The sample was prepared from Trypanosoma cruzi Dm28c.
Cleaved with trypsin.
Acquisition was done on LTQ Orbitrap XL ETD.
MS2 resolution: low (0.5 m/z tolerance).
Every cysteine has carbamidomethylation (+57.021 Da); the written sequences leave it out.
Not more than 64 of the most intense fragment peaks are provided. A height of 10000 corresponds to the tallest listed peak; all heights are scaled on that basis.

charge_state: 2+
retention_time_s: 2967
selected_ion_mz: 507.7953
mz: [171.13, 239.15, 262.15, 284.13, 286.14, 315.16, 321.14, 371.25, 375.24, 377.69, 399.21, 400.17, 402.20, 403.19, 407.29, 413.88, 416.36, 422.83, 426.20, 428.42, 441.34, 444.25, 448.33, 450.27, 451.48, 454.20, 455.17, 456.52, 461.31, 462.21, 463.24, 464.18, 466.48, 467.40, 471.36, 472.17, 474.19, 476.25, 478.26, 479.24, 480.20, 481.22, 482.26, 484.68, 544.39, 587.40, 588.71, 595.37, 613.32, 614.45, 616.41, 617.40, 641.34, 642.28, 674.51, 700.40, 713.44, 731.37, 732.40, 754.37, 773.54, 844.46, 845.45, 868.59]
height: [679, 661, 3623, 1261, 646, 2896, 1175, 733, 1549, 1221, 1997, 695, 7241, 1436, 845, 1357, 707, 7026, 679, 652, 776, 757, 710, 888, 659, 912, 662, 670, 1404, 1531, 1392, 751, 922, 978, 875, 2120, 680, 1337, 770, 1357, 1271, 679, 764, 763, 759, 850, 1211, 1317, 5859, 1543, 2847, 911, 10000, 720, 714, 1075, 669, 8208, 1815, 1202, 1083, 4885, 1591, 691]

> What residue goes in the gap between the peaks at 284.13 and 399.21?
Gap: 115.08 | Match: aspartate (D) | Residue mass: 115.03

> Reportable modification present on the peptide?
No.

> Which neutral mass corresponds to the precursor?
Multiplying (m/z − 1.00728) by 2 gives a neutral mass of 1013.576 Da.

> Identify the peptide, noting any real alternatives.
GLIDLTSPAK
Probability: 0.98

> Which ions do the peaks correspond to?
b2 (171.13), b3 (284.13), y3 (315.16), a4 (371.25), b4 (399.21), b4 M+1 (400.17), y4 (402.20), y4 M+1 (403.19), y8++ (422.83), y9++ (479.24), b6-H2O (595.37), b6 (613.32), b6 M+1 (614.45), y6 (616.41), y6 M+1 (617.40), b7 (700.40), y7-H2O (713.44), y7 (731.37), y7 M+1 (732.40), y8 (844.46), y8 M+1 (845.45), b9 (868.59)

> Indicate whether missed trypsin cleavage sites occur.
None.

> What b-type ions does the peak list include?
b2, b3, b4, b6, b7 and b9.

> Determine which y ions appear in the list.
y3, y4, y6, y7, y8 and y9.